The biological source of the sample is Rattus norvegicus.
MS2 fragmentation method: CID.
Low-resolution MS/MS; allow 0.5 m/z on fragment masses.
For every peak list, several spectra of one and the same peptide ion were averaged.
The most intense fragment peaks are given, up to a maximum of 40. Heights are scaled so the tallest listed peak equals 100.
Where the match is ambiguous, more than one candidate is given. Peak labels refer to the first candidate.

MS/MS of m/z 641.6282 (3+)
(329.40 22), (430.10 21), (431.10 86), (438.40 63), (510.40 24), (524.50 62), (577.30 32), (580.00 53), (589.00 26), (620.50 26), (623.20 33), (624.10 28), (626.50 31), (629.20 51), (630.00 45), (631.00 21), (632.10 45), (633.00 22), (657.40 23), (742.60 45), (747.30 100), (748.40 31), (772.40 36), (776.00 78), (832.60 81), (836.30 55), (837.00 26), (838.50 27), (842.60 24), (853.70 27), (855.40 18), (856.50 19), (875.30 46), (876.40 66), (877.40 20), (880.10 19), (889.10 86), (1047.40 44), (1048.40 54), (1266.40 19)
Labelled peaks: 329.40 -> y5 2+, 430.10 -> b8-H2O 2+ or b8-NH3 2+, 438.40 -> y7 2+ or b8 2+, 510.40 -> y4, 524.50 -> y9 2+ or b10 2+, 577.30 -> b5, 589.00 -> y10 2+, 657.40 -> y5, 742.60 -> y13 2+, 747.30 -> b7, 748.40 -> b7 isotope, 772.40 -> y6, 776.00 -> b14 2+, 832.60 -> b15 2+, 842.60 -> y15 2+, 875.30 -> y7, 876.40 -> b8, 877.40 -> b8 isotope, 880.10 -> b16-H2O 2+, 889.10 -> b16 2+, 1047.40 -> y9, 1048.40 -> b10, 1266.40 -> b12
Likeliest peptide: Q[-17.0265]QAEHAVEGDCDFHILK, secure
Modifications: cyclisation to pyroglutamate on Q1; Molecular formula: C83H123N23O28S; Share of listed intensity explained: 63%; Cleavages seen: 12 of 16; Order taken from the database: Q1-Q2, A3-E4, A6-V7, G9-D10